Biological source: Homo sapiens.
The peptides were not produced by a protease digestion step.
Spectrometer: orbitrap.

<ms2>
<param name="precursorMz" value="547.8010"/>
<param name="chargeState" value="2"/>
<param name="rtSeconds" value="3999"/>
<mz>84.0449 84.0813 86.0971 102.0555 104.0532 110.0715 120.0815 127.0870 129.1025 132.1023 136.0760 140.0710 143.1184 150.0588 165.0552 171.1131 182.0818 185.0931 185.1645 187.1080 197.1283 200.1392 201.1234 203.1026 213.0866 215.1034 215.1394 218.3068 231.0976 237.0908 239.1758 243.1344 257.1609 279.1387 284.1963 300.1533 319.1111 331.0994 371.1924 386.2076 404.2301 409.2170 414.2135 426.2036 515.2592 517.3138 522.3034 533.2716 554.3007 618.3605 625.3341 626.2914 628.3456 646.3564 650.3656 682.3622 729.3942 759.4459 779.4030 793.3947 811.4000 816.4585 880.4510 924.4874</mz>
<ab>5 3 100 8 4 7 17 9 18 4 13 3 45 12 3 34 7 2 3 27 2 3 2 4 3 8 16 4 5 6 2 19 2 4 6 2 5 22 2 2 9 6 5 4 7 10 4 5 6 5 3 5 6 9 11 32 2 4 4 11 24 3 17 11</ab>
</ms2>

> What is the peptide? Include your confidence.
1. AVIEGAKFIM(ox), probability 99%

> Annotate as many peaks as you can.
86.0971 [imm. L/I]; 143.1184 [a2]; 171.1131 [b2]; 682.3622 [y6]; 811.4000 [y7]; 243.1344 [internal-IE]; 120.0815 [imm. F]; 215.1394 [y2-CH4SO]; 924.4874 [y8]; 793.3947 [y7-H2O]; 404.2301 [internal-GAKF]; 102.0555 [imm. E]; 554.3007 [y4]; 284.1963 [b3]; 618.3605 [y6-CH4SO]; 84.0449 [imm. E-H2O]; 279.1387 [y2]; 104.0532 [imm. M]; 426.2036 [y3]; 200.1392 [internal-AK]; 84.0813 [imm. K-NH3]; 816.4585 [b8]; 625.3341 [y5]; 371.1924 [internal-IEGA]; 300.1533 [internal-IEG]; 257.1609 [internal-GAK]

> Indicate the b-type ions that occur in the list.
b2, b3 and b8.